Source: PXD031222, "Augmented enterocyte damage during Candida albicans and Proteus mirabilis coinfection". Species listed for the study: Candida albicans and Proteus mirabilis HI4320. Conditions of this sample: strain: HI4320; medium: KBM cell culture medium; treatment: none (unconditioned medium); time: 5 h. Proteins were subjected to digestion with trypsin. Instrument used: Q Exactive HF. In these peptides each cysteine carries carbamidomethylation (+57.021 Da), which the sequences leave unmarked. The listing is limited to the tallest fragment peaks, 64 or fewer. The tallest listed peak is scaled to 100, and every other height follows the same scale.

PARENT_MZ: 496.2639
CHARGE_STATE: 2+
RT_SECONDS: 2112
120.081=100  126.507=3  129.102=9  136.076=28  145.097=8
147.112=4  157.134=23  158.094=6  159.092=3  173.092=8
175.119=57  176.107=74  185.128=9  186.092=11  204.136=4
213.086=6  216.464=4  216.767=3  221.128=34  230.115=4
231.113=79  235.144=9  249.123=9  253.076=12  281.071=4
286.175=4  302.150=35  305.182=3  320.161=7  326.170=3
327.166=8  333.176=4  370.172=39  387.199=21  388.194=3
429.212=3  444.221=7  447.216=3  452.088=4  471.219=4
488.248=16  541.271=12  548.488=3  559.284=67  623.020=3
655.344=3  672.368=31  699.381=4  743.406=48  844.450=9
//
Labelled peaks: 175.12 -> y1, 387.20 -> y3, 488.25 -> y4, 559.28 -> y5, 672.37 -> y6, 743.41 -> y7, 844.45 -> y8, 249.12 -> b2, 320.16 -> b3, 158.09 -> y1-NH3, 370.17 -> y3-NH3, 471.22 -> y4-NH3, 541.27 -> y5-H2O, 655.34 -> y6-NH3, 231.11 -> b2-H2O, 302.15 -> b3-H2O, 221.13 -> a2, 145.10 -> internal TA-CO, 157.13 -> internal AI-CO, 173.09 -> internal TA, 185.13 -> internal AI, 213.09 -> internal PD, 286.18 -> internal TAI, 120.08 -> immonium F
Likeliest peptide: FTAIATPDR
Confidence: very high, 99%
Mods: none | Molecular formula: C44H70N12O14 | Calculated monoisotopic mass: 990.5134 Da | Explained intensity: 74% | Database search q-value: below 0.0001 | Taxon: Proteus mirabilis | Measured neutral mass: 990.513 Da | Order not fixed by the main ion series: P7-D8